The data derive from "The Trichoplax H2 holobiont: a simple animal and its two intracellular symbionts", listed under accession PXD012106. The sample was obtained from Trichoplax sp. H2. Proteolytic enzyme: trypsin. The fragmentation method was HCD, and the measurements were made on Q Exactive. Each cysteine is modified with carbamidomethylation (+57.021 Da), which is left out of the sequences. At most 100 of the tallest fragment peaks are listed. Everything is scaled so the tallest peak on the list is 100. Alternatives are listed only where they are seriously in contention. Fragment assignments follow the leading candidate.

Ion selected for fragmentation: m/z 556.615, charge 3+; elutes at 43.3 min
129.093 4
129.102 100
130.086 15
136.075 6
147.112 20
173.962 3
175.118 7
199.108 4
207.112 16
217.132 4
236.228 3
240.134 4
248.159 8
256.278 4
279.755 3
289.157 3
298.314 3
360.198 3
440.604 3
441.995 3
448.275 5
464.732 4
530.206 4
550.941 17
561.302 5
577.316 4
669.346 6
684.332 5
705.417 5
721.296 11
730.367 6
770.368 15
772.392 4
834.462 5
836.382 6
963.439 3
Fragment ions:
147.112,y1+ +K
248.159,y2+ +T
448.275,y4+ +TV
577.316,y5+ +E
289.157,y5++
705.417,y6+ +K
834.462,y7+ +E
561.302,y10++ +SSI
669.346,y12++ +TD
770.368,y14++ +SD
721.296,b7+
963.439,b9+ +IE
129.102,y1-H2O+
130.086,y1-NH3+
199.108,b2-NH3+
530.206,b5-NH3+
550.941,precursor-NH3+++
Proposed peptides: {"KSDTDSSIEKETVTK": 0.99}
Modifications: none
Chemical formula: C68H118N18O30
Monoisotopic mass: 1666.8261 Da
Share of listed intensity explained: 72%
From protein: PHD-type domain-containing protein (TRIADDRAFT_64161, B3S4E5)
Position in protein: 608-622
Neutral mass: 1666.823 Da